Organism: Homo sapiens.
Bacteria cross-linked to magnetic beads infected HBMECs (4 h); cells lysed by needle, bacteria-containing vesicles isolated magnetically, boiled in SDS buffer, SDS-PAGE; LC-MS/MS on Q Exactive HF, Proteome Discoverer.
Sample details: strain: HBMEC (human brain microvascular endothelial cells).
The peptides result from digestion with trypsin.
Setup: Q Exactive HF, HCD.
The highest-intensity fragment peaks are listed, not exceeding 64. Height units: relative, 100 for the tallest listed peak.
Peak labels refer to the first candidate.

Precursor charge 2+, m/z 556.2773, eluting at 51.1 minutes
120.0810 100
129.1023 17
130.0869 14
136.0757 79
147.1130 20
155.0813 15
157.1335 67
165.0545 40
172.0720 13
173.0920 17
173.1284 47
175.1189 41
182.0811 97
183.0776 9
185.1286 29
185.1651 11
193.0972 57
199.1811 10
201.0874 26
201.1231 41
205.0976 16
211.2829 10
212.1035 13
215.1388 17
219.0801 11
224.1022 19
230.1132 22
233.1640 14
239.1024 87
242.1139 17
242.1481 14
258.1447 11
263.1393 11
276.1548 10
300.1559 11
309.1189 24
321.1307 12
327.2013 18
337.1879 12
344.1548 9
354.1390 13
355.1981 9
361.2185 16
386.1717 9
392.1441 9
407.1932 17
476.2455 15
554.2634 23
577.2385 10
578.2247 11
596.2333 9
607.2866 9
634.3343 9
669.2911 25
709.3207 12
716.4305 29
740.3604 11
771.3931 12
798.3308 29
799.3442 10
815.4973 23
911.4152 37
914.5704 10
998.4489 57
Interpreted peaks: 147.1130 (y1 +K), 276.1548 (y2 +E), 407.1932 (y3 +M), 554.2634 (y4 +F), 669.2911 (y5 +D), 798.3308 (y6 +E), 911.4152 (y7 +L), 998.4489 (y8 +S), 201.1231 (b2 +IS), 129.1023 (y1-H2O), 130.0869 (y1-NH3), 258.1447 (y2-H2O), 173.1284 (a2), 392.1441 (internal-EDF), 120.0810 (immonium F)
Leading candidate: ISLEDFMEK, probability 90%
Mods: none | Calculated monoisotopic mass: 1110.5267 Da | Mass error: +12.0 ppm | Protein match: GDP-fucose protein O-fucosyltransferase 1 (POFUT1, Q9H488) | Protein positions: 103-111 | Organism: Homo sapiens | Observed mass: 1110.540 Da | Specificity: one end was not made by the enzyme